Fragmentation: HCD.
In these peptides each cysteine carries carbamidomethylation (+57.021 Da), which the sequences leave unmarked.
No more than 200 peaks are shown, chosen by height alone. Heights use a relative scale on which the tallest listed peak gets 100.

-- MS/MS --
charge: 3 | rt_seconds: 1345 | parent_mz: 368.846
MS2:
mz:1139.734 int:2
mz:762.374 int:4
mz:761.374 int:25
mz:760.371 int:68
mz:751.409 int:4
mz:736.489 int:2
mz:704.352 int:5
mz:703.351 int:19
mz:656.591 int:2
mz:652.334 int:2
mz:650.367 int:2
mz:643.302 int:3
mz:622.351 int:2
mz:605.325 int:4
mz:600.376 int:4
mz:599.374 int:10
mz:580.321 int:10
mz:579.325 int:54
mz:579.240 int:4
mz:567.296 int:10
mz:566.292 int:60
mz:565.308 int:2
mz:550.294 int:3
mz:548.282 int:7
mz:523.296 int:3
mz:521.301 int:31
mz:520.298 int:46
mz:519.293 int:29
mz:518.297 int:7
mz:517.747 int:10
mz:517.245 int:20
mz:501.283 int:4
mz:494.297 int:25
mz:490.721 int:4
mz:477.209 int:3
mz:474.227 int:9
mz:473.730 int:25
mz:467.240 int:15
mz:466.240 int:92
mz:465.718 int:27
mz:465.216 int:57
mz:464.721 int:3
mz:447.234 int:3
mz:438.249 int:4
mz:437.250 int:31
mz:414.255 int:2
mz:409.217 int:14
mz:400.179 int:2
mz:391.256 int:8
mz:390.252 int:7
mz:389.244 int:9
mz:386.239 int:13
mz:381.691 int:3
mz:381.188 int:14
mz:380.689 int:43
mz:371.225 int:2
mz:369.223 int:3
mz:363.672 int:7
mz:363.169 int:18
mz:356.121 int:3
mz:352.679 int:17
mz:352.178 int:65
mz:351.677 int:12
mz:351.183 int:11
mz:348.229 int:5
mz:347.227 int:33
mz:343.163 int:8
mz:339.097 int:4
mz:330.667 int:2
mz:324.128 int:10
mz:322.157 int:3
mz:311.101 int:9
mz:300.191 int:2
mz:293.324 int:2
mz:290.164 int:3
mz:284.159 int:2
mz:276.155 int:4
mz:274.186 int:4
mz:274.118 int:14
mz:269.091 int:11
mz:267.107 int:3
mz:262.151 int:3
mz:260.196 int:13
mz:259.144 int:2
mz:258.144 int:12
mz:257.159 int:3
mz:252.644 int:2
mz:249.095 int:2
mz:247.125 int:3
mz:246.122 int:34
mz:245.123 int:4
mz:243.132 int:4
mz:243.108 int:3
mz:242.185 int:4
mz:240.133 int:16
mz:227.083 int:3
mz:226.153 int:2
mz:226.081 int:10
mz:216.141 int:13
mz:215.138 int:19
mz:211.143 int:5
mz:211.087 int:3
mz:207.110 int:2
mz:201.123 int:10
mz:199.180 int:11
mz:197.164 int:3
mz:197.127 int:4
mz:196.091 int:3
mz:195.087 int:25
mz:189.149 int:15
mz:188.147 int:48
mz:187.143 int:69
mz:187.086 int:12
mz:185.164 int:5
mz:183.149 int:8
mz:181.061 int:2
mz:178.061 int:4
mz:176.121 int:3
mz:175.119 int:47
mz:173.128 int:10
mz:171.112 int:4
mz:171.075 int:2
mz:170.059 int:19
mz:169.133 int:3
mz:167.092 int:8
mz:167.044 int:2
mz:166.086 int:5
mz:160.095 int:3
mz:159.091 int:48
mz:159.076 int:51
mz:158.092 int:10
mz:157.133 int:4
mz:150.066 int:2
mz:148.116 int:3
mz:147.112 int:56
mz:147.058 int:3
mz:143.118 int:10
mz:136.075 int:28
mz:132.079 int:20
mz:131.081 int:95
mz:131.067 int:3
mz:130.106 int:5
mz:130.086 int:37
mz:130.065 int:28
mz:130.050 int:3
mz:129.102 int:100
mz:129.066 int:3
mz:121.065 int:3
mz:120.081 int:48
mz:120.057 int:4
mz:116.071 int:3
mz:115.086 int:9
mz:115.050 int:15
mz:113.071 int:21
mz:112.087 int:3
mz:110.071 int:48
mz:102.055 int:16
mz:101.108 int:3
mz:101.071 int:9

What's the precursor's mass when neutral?
Result 1103.516 Da; calc: (m/z − 1.00728) × 3.

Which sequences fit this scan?
ASWGHEYVR, 0.99

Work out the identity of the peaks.
ion	m/z
y1 +R	175.119
y2 +V	274.186
y3 +Y	437.250
y4 +E	566.292
y5 +H	703.351
y5^2	352.178
y6 +G	760.371
y6^2	380.689
y7^2 +W	473.730
y8^2 +S	517.245
b2 +AS	159.076
y1-NH3	158.092
y2-NH3	257.159
y4-H2O	548.282
y7-H2O^2	464.721
y7-NH3^2	465.216
a2	131.081
precursor-NH3^3	363.169
internal-GHE	324.128
imm E	102.055
imm H	110.071
imm R-NH3	112.087
imm Y	136.075
imm W	159.091
imm W isotope	160.095
y1 isotope	176.121
y5^2 isotope	352.679
y6^2 isotope	381.188
y6^2 2nd isotope	381.691
y7-NH3^2 isotope	465.718
y7^2 isotope	474.227
y8^2 isotope	517.747
y4 isotope	567.296
y5 isotope	704.352
y6 isotope	761.374
y6 2nd isotope	762.374

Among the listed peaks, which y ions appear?
y1, y2, y3, y4, y5, y6, y7 and y8.